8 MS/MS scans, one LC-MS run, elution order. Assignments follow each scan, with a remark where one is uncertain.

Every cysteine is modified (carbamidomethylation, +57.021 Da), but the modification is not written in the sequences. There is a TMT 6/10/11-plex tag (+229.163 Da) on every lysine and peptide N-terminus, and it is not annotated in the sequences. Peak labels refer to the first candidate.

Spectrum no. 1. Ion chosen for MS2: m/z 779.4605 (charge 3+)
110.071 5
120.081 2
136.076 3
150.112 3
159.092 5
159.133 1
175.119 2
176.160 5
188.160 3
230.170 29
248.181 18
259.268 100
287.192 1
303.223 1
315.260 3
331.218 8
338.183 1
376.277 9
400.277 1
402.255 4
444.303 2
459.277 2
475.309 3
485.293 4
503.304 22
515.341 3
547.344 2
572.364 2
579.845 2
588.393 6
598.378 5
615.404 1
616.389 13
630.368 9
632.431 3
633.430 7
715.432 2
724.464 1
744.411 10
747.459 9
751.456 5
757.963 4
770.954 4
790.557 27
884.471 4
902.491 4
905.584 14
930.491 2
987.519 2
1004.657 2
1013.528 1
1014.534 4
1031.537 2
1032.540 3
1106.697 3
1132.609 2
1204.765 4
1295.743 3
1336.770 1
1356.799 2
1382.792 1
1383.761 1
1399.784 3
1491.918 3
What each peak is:
tag ion: 230.170
y3+: 790.557
y4+: 905.584
b5+: 744.411
b4+: 630.368
y1+: 376.277
b1+: 331.218
imm. W: 159.092
y7+: 1204.765
a6+: 902.491
b7-H2O+ 13C: 1014.534
b3+: 515.341
b7+ 13C: 1032.540
b7+: 1031.537
y5+: 1004.657
b2+: 444.303
b6+: 930.491
a1+: 303.223
b7-H2O+: 1013.528
Peptide matches:
#1 TLADNWTVVTVDGKK isolated at M+2	firm, 99%
Chemical formula: C97[13C]12H179N22[15N]3O30 | Intensity explained: 34% | Bonds covered: 12 of 14 | Species: Bacillus subtilis

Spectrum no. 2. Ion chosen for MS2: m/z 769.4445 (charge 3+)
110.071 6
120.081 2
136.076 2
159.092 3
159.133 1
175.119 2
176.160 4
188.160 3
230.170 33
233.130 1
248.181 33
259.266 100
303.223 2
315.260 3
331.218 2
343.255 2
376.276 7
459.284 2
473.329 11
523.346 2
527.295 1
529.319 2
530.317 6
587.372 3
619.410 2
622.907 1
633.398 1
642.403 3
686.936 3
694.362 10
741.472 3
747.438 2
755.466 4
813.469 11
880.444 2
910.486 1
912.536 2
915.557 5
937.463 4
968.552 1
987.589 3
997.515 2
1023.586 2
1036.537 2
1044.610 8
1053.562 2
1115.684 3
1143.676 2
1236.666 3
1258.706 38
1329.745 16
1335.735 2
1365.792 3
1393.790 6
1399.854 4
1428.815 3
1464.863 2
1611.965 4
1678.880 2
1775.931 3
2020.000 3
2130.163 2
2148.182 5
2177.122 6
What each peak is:
tag ion: 230.170
y5+: 813.469
y2+: 473.329
b4+: 694.362
y1+: 376.276
b8+: 1393.790
y10+: 1611.965
b6+: 937.463
a8+: 1365.792
y3+: 587.372
imm. W: 159.092
b7+: 1036.537
b1+: 331.218
y6+: 912.536
b5+: 880.444
a1+: 303.223
imm. F: 120.081
Peptide matches:
#1 TTFDWGVKVPENPK isolated at M+1	firm, 99%
Chemical formula: C99[13C]12H172N21[15N]3O28 | Intensity explained: 26% | Bonds covered: 10 of 13 | Species: Bacillus subtilis

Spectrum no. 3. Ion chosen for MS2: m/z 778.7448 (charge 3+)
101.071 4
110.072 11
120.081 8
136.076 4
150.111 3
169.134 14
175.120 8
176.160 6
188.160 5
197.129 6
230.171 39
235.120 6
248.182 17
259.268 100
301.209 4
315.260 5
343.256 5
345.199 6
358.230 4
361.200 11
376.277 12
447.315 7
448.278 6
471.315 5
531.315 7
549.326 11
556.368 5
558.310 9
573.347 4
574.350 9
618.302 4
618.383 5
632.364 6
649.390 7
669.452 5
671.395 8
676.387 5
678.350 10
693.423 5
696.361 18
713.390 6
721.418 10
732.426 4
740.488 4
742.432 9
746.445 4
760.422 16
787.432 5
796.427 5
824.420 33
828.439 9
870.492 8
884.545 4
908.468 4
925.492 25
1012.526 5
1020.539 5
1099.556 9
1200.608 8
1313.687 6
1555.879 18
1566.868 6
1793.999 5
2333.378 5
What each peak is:
tag ion: 230.171
b5+: 824.420
y8+: 925.492
b4+: 696.361
b5-CH4SO+: 760.422
b3+: 549.326
y2+: 361.200
b4-H2O+: 678.350
y7+: 828.439
y10+: 1099.556
y11+: 1200.608
imm. F: 120.081
y1+: 175.120
b3-H2O+: 531.315
y12+: 1313.687
b2+: 448.278
b4-CH4SO+: 632.364
y9+: 1012.526
a5+: 796.427
b7+: 1020.539
y5+: 618.302
y8-NH3+: 908.468
b1+: 301.209
imm. Q: 101.071
Peptide matches:
#1 AFTM(+15.99)QPVLTSSPPIGAEWR isolated at M+1	firm, 99%
Chemical formula: C103[13C]4H166N25[15N]O30S | Intensity explained: 42% | Bonds covered: 14 of 18 | Species: Bacillus subtilis

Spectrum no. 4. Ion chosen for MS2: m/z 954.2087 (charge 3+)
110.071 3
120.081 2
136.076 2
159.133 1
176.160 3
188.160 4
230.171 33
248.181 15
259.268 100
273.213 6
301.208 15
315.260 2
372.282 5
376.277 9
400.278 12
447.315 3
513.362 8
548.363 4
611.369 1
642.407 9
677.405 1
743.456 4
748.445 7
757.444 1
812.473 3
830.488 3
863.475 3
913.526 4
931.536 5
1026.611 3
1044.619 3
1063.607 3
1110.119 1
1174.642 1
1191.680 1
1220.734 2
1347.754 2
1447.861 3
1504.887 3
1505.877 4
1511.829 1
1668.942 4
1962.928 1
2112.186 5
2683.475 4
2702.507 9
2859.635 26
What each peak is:
tag ion: 230.171
b1+: 301.208
b2+: 400.278
b4+: 642.407
y1+: 376.277
b3+: 513.362
y5+: 748.445
a1+: 273.213
a2+: 372.282
b7+: 931.536
b7-H2O+: 913.526
b5+: 743.456
y3+: 548.363
b6+: 830.488
y10+: 1447.861
b8-H2O+: 1026.611
y6+: 863.475
b8+: 1044.619
y11+: 1504.887
b6-H2O+: 812.473
y2+: 447.315
imm. F: 120.081
y7+: 1220.734
imm. Y: 136.076
b9+: 1191.680
y4+: 677.405
Peptide matches:
#1 AVLETSTLFYGGGIKDAETAK isolated at M+2	firm, 99%
Chemical formula: C121[13C]12H215N26[15N]3O39 | Intensity explained: 44% | Bonds covered: 18 of 20 | Species: Bacillus subtilis

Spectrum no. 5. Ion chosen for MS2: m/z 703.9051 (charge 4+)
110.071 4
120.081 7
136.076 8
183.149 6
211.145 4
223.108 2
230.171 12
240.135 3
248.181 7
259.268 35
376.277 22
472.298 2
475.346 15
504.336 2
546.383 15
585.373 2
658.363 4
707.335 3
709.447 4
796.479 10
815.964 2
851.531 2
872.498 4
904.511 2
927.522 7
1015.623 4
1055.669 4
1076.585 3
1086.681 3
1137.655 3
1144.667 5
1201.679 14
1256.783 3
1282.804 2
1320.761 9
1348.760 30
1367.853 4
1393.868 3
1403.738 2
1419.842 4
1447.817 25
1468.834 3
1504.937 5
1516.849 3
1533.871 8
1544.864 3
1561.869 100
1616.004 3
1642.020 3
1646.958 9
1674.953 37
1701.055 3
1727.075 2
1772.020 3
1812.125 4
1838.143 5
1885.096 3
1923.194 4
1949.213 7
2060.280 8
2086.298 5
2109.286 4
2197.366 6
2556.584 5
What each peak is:
b10+: 1561.869
b11+: 1674.953
b8+: 1348.760
b9+: 1447.817
y1+: 376.277
y2+: 475.346
y3+: 546.383
b7+: 1201.679
tag ion: 230.171
y5+: 796.479
a8+: 1320.761
a11+: 1646.958
a10+: 1533.871
imm. Y: 136.076
y6+: 927.522
imm. F: 120.081
internal-IP-CO: 183.149
b6+: 1144.667
internal-IP: 211.145
b4+: 658.363
y4+: 709.447
b5+: 1015.623
b13+: 1885.096
b12+: 1772.020
y8+: 1137.655
Peptide matches:
#1 EALDKEGFVNIPIMSYAVK isolated at M+1	firm, 98%
Chemical formula: C121[13C]12H214N25[15N]3O35S | Intensity explained: 68% | Bonds covered: 15 of 18 | Species: Bacillus subtilis

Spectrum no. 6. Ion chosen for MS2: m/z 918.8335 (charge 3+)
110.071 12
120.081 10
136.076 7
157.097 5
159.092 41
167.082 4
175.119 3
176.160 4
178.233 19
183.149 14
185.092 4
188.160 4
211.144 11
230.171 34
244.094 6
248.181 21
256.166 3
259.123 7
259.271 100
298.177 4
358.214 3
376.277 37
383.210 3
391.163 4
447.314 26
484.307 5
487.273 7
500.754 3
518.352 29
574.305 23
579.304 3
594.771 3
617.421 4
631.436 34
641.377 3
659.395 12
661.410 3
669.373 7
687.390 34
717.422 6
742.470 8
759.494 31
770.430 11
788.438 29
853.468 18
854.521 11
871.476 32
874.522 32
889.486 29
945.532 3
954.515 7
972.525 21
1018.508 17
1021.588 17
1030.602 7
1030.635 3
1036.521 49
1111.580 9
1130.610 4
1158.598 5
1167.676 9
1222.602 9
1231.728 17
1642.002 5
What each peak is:
b7+: 1036.521
imm. W: 159.092
y1+: 376.277
b4+: 687.390
y4+: 631.436
tag ion: 230.171
b6-H2O+: 871.476
y6+: 874.522
y5+: 759.494
b5+: 788.438
y3+: 518.352
b6+: 889.486
y2+: 447.314
b3+: 574.305
b7-CH4SO+: 972.525
y9+: 1231.728
y7+: 1021.588
b7-H2O+: 1018.508
internal-PL-CO: 183.149
a4+: 659.395
internal-PL: 211.144
b5-H2O+: 770.430
imm. F: 120.081
b8+: 1222.602
y5-NH3+: 742.470
b4-H2O+: 669.373
b2+: 487.273
internal-N(+0.98)Q: 244.094
internal-SP-CO: 157.097
b8-CH4SO+: 1158.598
internal-SPL: 298.177
internal-SP: 185.092
internal-SP-H2O: 167.082
internal-FN(+0.98)Q: 391.163
internal-PLF: 358.214
internal-LAA: 256.166
Peptide matches:
#1 EQSITTM(+15.99)WLTSPLFN(+0.98)QLAAK	firm, 99%
Chemical formula: C119[13C]8H202N26[15N]2O37S | Intensity explained: 70% | Bonds covered: 15 of 19 | Species: Bacillus subtilis

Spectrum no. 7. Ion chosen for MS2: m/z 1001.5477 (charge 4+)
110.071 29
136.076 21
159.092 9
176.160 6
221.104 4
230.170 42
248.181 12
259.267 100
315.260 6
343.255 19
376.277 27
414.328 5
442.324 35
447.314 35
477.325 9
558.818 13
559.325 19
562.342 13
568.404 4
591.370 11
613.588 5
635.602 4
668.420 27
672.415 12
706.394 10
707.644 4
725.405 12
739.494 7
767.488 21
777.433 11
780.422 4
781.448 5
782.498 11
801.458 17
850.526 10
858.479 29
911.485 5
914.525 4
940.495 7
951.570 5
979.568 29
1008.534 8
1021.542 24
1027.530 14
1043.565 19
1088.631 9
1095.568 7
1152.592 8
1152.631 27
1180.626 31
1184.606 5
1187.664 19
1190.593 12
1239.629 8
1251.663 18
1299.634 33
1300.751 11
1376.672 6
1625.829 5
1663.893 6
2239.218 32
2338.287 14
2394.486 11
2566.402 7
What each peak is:
tag ion: 230.170
b2+: 442.324
y2+: 447.314
y16+: 2239.218
b8+: 1180.626
imm. H: 110.071
b7-CH4SO+: 979.568
y1+: 376.277
a8+: 1152.631
b4+: 668.420
b5+: 767.488
imm. Y: 136.076
b1+: 343.255
b7+: 1043.565
b9-CH4SO+: 1187.664
b9+: 1251.663
y17+: 2338.287
y3+: 562.342
y4+: 725.405
internal-PLKVD: 782.498
b10-CH4SO+: 1300.751
b6-CH4SO+: 850.526
imm. W: 159.092
y8+: 1152.592
y9+: 1239.629
a5+: 739.494
y7+: 1095.568
y19+: 2566.402
b13+: 1663.893
a1+: 315.260
a2+: 414.328
y5+: 911.485
b6+: 914.525
internal-PLK: 568.404
Peptide matches:
#1 LVPEVM(+15.99)EHALALDVPLKVDFASGPSWYDAK isolated at M+2	firm, 99%
Chemical formula: C177[13C]12H293N38[15N]3O51S | Intensity explained: 58% | Bonds covered: 19 of 29 | Species: Bacillus subtilis

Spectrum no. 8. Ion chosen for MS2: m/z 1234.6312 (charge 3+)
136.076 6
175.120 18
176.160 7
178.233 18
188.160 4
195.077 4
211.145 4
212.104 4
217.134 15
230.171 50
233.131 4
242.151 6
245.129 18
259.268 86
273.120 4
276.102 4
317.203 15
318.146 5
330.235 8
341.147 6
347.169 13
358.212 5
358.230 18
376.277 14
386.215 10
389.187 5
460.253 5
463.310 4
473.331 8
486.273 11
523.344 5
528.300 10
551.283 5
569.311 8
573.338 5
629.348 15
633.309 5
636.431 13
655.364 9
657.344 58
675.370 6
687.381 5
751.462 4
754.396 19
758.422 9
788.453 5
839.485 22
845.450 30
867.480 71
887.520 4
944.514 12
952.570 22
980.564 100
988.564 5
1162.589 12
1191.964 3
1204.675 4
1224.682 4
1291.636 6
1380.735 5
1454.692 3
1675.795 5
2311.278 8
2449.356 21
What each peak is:
b7+: 980.564
b6+: 867.480
b4+: 657.344
tag ion: 230.171
y8+: 845.450
a6+: 839.485
a7+: 952.570
b5+: 754.396
internal-PF: 245.129
y1+: 175.120
internal-PF-CO: 217.134
a4+: 629.348
b1+: 317.203
y3+: 347.169
y11+: 1162.589
y9+: 944.514
internal-PFLQ: 486.273
b3+: 528.300
y7+: 758.422
imm. Y: 136.076
internal-LQ: 242.151
internal-PNE: 341.147
y12+: 1291.636
internal-LPF: 358.212
internal-PFLQM(+15.99): 633.309
y6+: 687.381
y4+: 460.253
internal-PNEPL: 551.283
y5+: 573.338
internal-LQM(+15.99): 389.187
b9+: 1224.682
internal-PN: 212.104
y2-NH3+: 273.120
internal-PL: 211.145
internal-QM(+15.99): 276.102
y13+: 1454.692
Peptide matches:
#1 SPNEPLLPFLQM(+15.99)IAGGNGYYESMVSANLLGDR isolated at M+3	fair, 65%
#2 SPNEPLLPFLQM(+15.99)IAGGN(+0.98)GYYESMVSANLLGDR isolated at M+2	speculative, 20%
Either deamidation, or the instrument picked a heavier isotope.
Species: Bacillus subtilis

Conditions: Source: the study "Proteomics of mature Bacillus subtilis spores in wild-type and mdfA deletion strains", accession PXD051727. Sample organism: Bacillus subtilis PY79. Conditions of this sample: strain: PY79; material: mature spores; extract: high pH reversed-phase peptide fraction; fraction: 6. Protease used: trypsin. Measured on Orbitrap Fusion.